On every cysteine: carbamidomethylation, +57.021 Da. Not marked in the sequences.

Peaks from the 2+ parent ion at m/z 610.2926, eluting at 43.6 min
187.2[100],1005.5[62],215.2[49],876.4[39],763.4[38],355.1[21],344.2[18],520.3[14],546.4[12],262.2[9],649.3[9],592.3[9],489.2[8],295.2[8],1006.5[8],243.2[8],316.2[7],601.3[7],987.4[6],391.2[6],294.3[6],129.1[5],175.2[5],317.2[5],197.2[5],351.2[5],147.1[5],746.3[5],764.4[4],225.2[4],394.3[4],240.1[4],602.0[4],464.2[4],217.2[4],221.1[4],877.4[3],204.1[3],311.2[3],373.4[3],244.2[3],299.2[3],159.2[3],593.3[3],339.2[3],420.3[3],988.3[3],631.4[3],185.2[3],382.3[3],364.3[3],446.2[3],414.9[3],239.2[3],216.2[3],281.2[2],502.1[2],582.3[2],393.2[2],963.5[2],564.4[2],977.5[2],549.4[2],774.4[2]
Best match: TLELNEEESR
Est. probability: 0.99
Calculated monoisotopic mass: 1218.5728 Da | Bonds covered: 8 of 9 | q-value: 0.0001 | Precursor neutral mass: 1218.571 Da | Order not shown by the fragments: T1-L2
What each peak is: y1 at 175.2, a2 at 187.2, b2-H2O at 197.2, b2 at 215.2, y2 at 262.2, a3 at 316.2, b3 at 344.2, y3 at 391.2, y4 at 520.3, p-H2O(2+) at 601.3, y5-H2O at 631.4, y5 at 649.3, y6-NH3 at 746.3, y6 at 763.4, y6+i at 764.4, y7 at 876.4, y7+i at 877.4, y8-H2O at 987.4, y8-H2O+i at 988.3, y8 at 1005.5, y8+i at 1006.5

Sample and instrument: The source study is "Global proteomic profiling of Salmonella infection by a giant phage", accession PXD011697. Proteins were digested with trypsin. MS instrument: Orbitrap Fusion Lumos. MS2 resolution: low (0.5 m/z tolerance).